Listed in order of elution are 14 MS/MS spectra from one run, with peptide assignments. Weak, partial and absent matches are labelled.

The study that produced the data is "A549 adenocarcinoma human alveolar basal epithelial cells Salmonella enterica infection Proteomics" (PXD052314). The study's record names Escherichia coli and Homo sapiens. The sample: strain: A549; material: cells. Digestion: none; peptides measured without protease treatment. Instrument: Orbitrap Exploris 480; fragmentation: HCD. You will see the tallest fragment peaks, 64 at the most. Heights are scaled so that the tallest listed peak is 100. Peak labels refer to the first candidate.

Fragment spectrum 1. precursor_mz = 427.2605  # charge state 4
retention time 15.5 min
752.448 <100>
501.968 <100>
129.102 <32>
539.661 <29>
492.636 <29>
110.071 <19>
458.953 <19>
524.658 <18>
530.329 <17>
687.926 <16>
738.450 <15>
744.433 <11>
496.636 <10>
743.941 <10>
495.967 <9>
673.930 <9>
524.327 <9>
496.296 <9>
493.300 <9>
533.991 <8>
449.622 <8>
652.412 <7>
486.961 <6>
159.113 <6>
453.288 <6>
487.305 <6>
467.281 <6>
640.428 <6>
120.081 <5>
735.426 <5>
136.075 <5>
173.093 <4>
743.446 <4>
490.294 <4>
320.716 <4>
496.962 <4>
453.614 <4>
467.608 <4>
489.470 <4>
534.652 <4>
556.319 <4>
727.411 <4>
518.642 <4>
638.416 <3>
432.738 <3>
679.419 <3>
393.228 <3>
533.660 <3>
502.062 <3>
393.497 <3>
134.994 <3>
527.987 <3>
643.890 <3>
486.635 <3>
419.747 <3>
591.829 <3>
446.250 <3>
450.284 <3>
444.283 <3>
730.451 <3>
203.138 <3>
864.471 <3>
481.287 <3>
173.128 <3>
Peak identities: y2 at 203.138 | b5 at 640.428 | b5^2+ at 320.716 | b7^2+ at 453.288 | b10^2+ at 652.412 | b11^2+ at 687.926 | b11^3+ at 458.953 | b12^2+ at 752.448 | b12^3+ at 501.968 | b13^3+ at 539.661 | b7-H2O^2+ at 444.283 | b10-NH3^2+ at 643.890 | b11-NH3^2+ at 679.419 | b12-H2O^2+ at 743.446 | b12-NH3^2+ at 743.941 | imm(H) at 110.071
Proposed peptides:
- NLRKKHKRLEAELA [0.90]
Chemical formula: C74H132N26O20 | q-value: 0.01 | Neutral mass: 1705.013 Da | Order not fixed by the main ion series: N1-K5, H6-K7, R8-E10

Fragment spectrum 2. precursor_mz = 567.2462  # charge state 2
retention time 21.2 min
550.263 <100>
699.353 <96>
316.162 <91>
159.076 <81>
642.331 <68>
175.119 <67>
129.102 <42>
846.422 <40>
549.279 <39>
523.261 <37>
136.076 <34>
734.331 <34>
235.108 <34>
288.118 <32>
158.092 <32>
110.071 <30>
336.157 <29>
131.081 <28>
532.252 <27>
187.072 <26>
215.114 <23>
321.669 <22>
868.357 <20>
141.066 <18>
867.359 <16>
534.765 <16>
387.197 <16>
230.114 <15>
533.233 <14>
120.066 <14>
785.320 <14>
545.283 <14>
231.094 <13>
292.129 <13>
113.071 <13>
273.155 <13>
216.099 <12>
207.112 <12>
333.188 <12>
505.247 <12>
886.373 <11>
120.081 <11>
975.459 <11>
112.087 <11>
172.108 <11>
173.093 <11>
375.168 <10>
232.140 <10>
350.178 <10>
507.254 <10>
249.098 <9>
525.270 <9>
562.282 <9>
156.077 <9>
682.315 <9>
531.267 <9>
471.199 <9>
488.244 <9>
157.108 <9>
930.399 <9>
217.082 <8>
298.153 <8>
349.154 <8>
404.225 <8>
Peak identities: y1 at 120.066 | b2 at 187.072 | b7 at 785.320 | b8 at 886.373 | y2-H2O at 230.114 | y2-NH3 at 231.094 | y8-NH3 at 930.399 | b8-H2O at 868.357 | a2 at 159.076 | imm(H) at 110.071 | imm(F) at 120.081
Proposed peptides:
- GEQADHFTQT [0.75]
Neutral mass: 1132.478 Da

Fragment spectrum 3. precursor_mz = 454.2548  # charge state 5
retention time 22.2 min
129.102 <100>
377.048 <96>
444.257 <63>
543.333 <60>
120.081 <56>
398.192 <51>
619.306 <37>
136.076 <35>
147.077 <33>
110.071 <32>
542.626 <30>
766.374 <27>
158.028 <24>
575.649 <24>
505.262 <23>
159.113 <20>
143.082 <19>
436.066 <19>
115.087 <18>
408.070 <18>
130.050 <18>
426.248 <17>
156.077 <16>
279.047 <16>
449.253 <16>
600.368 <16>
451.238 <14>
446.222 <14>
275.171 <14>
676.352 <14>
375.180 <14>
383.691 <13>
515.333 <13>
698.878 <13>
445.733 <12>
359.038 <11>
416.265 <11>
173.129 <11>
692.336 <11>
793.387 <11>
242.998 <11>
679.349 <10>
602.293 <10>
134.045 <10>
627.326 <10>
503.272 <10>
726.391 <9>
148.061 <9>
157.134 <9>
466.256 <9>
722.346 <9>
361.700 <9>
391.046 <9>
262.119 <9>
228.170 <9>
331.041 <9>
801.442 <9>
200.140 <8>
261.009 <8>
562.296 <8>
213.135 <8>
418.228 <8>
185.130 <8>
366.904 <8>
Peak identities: y1 at 147.077 | y2 at 275.171 | y8 at 801.442 | y13^2+ at 698.878 | y13^3+ at 466.256 | y15^3+ at 542.626 | y16^3+ at 575.649 | b4 at 444.257 | b10^2+ at 562.296 | y1-NH3 at 130.050 | b4-H2O at 426.248 | a4 at 416.265 | imm(H) at 110.071
Proposed peptides:
- RLSSVVTQHDSKKAGAEVVKQ [0.90]
Chemical formula: C96H167N31O32 | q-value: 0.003 | Neutral mass: 2266.238 Da | Order not fixed by the main ion series: R1-S4, T7-Q8, H9-D10, S11-K13, A14-V19
Probable co-eluting peptide: AAFNSGKVD (2+), giving y1 at 134.045 | b2 at 143.082 | y4 at 418.228 | y5 at 505.262 | y6 at 619.306 | y7 at 766.374

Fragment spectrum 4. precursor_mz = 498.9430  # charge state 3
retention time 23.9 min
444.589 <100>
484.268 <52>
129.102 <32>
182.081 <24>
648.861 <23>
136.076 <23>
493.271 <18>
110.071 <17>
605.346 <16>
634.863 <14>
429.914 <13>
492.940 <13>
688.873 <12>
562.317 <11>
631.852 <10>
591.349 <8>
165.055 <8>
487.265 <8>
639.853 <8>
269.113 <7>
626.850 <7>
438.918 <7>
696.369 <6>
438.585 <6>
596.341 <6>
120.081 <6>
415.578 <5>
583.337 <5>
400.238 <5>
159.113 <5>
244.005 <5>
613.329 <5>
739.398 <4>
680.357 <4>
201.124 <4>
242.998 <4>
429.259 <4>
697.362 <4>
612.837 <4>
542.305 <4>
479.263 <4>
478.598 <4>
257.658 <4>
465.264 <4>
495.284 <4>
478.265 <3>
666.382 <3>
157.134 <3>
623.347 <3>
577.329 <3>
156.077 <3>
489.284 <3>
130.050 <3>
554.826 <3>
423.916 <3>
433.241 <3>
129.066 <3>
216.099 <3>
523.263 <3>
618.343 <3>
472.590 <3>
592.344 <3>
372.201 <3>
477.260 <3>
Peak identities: y1 at 182.081 | y2 at 269.113 | y6 at 696.369 | y8^2+ at 477.260 | y10^2+ at 562.317 | y12^3+ at 465.264 | b2 at 216.099 | b3 at 372.201 | b5 at 542.305 | y11-NH3^2+ at 631.852 | y12-NH3^2+ at 688.873 | b10-NH3^2+ at 554.826 | b11-NH3^2+ at 605.346 | b12-NH3^2+ at 648.861 | p-H2O^3+ at 492.940 | p-NH3^3+ at 493.271 | imm(Y) at 136.076
Proposed peptides:
- TNRGITRIRGTSY [0.95]
Chemical formula: C62H107N23O20 | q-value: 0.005 | Neutral mass: 1493.807 Da | Order not fixed by the main ion series: G4-I5, T6-R7, I8-T11

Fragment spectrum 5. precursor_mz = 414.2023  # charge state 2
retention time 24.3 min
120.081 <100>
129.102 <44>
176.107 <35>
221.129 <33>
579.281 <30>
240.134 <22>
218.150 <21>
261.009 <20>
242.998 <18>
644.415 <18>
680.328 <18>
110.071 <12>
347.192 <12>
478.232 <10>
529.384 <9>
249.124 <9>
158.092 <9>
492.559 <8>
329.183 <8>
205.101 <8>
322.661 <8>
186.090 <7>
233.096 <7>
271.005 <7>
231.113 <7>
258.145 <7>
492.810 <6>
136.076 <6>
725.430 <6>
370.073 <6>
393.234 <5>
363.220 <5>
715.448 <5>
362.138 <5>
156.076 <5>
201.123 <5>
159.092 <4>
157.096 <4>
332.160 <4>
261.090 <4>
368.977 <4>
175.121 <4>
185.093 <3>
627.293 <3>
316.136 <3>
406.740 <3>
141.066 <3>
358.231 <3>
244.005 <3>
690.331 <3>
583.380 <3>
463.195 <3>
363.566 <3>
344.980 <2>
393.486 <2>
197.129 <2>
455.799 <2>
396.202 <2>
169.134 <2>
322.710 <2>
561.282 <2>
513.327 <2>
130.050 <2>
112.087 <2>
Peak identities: -
Proposed peptides: unassigned
Neutral mass: 826.390 Da

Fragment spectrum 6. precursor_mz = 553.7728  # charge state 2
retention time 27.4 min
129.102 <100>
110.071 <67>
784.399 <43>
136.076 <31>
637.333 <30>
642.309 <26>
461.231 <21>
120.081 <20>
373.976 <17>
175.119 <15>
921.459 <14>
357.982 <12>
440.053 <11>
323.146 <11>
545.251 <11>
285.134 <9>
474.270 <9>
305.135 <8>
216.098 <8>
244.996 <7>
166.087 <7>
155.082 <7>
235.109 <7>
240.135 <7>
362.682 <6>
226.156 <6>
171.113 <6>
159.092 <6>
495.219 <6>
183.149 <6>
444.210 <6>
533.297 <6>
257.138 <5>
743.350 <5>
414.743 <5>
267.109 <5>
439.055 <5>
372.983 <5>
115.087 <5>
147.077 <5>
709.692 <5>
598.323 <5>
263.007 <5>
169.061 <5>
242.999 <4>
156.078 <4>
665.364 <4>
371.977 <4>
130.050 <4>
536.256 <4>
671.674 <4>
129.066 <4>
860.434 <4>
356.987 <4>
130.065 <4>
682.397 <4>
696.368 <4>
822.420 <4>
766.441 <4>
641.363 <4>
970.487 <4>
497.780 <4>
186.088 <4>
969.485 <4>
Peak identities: -
Proposed peptides: no reliable match
Neutral mass: 1105.531 Da

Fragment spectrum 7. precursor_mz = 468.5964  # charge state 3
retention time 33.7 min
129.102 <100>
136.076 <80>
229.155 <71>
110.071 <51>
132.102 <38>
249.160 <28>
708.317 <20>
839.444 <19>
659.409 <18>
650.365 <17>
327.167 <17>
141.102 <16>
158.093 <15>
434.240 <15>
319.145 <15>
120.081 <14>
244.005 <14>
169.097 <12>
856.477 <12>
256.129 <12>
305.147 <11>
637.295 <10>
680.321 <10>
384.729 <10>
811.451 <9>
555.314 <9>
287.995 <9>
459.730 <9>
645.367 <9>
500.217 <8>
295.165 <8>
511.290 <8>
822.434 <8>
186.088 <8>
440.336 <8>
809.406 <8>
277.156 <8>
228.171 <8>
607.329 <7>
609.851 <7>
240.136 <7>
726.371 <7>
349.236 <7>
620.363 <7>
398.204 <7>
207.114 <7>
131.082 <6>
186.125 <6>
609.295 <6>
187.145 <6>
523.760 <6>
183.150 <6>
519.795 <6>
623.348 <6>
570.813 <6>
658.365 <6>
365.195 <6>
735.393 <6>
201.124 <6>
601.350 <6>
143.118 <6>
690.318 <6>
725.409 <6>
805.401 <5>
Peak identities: y1 at 132.102 | y2 at 295.165 | y10^2+ at 609.851 | y11^2+ at 645.367 | b2 at 186.088 | b6 at 726.371 | b7 at 839.444 | b9^2+ at 519.795 | b10^2+ at 555.314 | y2-H2O at 277.156 | a2 at 158.093 | a7 at 811.451 | internal-KAAY at 434.240 | imm(Y) at 136.076
Proposed peptides:
- NAQRQQIKAAYL [0.98]
Chemical formula: C61H102N20O18 | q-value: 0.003 | Neutral mass: 1402.767 Da | Order not fixed by the main ion series: Q3-Q6, K8-A9

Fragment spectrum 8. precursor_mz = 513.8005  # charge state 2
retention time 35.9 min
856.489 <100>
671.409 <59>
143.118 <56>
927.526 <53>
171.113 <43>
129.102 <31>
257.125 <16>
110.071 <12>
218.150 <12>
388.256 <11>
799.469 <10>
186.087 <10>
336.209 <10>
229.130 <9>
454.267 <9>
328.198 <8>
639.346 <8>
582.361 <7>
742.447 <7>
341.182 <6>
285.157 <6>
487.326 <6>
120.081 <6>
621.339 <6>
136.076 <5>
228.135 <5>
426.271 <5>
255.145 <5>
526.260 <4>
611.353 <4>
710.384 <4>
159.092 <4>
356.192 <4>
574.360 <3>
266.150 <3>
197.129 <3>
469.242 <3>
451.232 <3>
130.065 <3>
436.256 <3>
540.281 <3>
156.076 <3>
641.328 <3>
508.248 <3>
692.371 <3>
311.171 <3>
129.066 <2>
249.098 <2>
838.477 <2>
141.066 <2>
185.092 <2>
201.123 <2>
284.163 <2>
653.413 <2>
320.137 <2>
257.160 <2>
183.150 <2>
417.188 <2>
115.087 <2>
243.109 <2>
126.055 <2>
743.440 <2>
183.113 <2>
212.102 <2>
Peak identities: y2 at 218.150 | y4 at 388.256 | y5 at 487.326 | y6 at 574.360 | y7 at 671.409 | y7^2+ at 336.209 | y8 at 742.447 | y9 at 799.469 | y10 at 856.489 | y11 at 927.526 | b2 at 171.113 | b3 at 228.135 | b4 at 285.157 | b5 at 356.192 | b7 at 540.281 | b8 at 639.346 | y2-NH3 at 201.123 | y10-H2O at 838.477 | b8-H2O at 621.339 | a2 at 143.118 | a4 at 257.160 | a5 at 328.198 | a8 at 611.353 | internal-AG at 129.066 | internal-PS at 185.092 | internal-AGG at 186.087 | internal-AGGA at 257.125 | internal-PSV-H2O at 266.150 | internal-PSV at 284.163 | internal-PSVG at 341.182 | internal-PSVGI at 454.267 | internal-PSVGIK at 582.361
Proposed peptides:
- VAGGAPSVGIKA [0.99]
Chemical formula: C45H79N13O14 | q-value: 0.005 | Neutral mass: 1025.586 Da | Order not fixed by the main ion series: G9-I10, K11-A12

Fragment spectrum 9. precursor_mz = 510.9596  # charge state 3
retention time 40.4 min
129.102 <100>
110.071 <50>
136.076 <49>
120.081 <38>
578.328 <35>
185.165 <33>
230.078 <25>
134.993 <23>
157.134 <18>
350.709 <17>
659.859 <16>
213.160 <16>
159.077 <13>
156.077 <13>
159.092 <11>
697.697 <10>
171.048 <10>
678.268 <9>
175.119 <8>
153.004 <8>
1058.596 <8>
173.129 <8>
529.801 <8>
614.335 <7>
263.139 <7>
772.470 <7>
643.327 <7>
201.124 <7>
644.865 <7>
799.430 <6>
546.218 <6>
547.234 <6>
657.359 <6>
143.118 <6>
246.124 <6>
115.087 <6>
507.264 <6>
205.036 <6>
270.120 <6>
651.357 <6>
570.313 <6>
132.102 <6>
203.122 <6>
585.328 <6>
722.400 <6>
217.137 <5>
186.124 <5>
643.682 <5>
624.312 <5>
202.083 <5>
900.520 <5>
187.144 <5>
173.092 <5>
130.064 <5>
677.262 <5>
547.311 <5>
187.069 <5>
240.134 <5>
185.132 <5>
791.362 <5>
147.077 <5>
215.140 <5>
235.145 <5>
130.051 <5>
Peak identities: y1 at 175.119 | y6 at 772.470 | y7 at 900.520 | y9 at 1058.596 | y9^2+ at 529.801 | y10^2+ at 578.328 | y11^2+ at 659.859 | b2 at 213.160 | a2 at 185.165 | imm(Y) at 136.076
Proposed peptides:
- VLYPSAQEKVLQR [0.98]
Chemical formula: C69H115N19O20 | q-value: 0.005 | Neutral mass: 1529.857 Da | Order not fixed by the main ion series: V1-L2, S5-A6, E8-Q12

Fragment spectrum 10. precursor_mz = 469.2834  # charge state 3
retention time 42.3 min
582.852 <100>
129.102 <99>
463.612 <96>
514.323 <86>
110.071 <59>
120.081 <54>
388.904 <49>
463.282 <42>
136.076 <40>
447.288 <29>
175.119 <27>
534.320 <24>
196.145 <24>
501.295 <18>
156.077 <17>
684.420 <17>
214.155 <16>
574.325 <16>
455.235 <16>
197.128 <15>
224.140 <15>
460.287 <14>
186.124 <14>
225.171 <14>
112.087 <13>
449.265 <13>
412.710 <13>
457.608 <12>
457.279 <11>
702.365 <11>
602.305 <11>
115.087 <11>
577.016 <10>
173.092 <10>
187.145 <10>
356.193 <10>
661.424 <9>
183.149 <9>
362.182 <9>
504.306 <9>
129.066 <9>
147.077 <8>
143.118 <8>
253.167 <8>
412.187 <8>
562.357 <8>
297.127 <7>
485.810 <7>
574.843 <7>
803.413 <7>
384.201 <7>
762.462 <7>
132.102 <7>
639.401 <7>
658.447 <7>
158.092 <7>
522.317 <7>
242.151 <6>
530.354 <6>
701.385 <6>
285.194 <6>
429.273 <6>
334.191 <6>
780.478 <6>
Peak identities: y1 at 175.119 | y4 at 460.287 | y7^2+ at 429.273 | y8^2+ at 485.810 | y9^2+ at 514.323 | y10^2+ at 582.852 | y10^3+ at 388.904 | y11^2+ at 639.401 | b2 at 242.151 | y1-NH3 at 158.092 | b2-H2O at 224.140 | b3-NH3 at 362.182 | a2 at 214.155 | p-H2O^3+ at 463.282 | p-NH3^3+ at 463.612 | internal-AT at 173.092 | imm(H) at 110.071 | imm(R-NH3) at 112.087
Proposed peptides:
- QLHGLQLRIATR [0.98]
Chemical formula: C61H108N22O16 | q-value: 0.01 | Neutral mass: 1404.828 Da | Order not fixed by the main ion series: Q6-R8, I9-T11

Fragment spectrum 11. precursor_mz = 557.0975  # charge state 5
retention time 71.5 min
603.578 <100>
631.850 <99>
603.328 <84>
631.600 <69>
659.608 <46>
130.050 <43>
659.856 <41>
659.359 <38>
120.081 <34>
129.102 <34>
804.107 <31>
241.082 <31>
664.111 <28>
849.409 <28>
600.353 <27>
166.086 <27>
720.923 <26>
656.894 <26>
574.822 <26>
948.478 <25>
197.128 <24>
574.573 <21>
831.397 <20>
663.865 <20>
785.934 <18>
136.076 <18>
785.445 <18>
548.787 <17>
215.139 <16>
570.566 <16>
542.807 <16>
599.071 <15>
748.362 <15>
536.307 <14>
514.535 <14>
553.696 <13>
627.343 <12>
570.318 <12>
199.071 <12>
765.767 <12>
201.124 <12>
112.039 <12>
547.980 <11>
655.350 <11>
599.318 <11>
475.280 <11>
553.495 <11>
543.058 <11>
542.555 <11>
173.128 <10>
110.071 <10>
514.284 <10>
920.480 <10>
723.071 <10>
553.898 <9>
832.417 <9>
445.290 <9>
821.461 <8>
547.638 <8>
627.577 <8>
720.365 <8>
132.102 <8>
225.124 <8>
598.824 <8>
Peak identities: y4 at 445.290 | y9^2+ at 536.307 | y10^2+ at 600.353 | y11^2+ at 656.894 | y12^2+ at 720.923 | y13^2+ at 785.445 | y14^3+ at 547.638 | y18^3+ at 723.071 | y19^3+ at 765.767 | y20^3+ at 804.107 | b1 at 130.050 | y2-NH3 at 201.124 | b2-H2O at 241.082 | p-H2O^5+ at 553.495 | p-NH3^5+ at 553.696 | p-NH3^5+ 13C at 553.898
Proposed peptides:
- [+42.0106]-SELDQLRQEAEQLKNQIRDARKA [0.99]
Chemical formula: C115H197N39O41 | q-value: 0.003 | Neutral mass: 2780.451 Da | Order not fixed by the main ion series: E2-L3, L6-E9, N15-D19, A20-A23

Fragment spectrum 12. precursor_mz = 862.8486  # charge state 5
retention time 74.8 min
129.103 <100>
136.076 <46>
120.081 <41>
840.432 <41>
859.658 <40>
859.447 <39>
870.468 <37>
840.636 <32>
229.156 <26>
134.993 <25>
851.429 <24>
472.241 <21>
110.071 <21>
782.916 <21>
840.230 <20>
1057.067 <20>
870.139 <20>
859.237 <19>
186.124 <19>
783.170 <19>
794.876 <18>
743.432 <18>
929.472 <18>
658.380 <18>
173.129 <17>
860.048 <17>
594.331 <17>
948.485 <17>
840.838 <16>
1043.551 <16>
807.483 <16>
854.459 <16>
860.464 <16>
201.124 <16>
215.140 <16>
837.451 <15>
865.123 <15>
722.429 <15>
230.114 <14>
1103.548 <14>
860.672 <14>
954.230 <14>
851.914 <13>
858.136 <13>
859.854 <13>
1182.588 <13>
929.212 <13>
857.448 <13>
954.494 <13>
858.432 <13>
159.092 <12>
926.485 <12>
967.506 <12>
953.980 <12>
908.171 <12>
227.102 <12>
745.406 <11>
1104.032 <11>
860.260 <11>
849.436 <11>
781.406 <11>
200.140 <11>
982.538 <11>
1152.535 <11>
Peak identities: -
Proposed peptides: not identified
Neutral mass: 4309.207 Da

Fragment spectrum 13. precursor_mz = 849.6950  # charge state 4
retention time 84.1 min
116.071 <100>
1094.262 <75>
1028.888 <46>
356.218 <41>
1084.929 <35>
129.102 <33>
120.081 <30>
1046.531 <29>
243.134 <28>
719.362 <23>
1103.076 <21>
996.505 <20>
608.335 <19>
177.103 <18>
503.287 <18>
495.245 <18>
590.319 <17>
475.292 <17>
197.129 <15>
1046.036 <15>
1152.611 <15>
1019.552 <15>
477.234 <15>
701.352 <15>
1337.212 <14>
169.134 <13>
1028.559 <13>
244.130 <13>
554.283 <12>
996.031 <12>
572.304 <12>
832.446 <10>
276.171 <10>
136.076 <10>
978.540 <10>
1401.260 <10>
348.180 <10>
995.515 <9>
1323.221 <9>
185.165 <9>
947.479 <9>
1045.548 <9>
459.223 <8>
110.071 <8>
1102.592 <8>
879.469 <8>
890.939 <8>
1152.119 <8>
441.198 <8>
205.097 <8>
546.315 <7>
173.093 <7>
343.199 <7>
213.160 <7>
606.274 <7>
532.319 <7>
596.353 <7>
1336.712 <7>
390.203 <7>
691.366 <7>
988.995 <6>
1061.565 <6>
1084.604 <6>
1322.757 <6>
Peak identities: -
Proposed peptides: no reliable match
Neutral mass: 3394.751 Da

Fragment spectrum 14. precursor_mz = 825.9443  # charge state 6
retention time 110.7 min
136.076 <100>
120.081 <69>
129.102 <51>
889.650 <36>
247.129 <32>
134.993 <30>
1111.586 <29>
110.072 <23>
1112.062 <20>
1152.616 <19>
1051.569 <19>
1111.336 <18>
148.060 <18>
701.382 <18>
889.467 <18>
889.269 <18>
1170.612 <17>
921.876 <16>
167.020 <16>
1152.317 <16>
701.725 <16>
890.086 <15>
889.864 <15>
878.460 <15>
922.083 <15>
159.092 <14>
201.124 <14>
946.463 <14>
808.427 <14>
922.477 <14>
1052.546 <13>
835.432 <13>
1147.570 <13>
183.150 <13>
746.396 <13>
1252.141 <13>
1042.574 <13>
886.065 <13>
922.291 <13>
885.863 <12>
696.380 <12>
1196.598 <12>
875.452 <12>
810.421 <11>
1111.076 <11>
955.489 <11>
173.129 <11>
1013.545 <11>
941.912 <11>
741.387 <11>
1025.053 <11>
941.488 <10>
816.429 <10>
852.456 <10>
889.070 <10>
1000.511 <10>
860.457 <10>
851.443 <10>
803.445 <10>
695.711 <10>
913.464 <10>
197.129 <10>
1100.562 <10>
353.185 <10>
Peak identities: -
Proposed peptides: unknown
Neutral mass: 4949.622 Da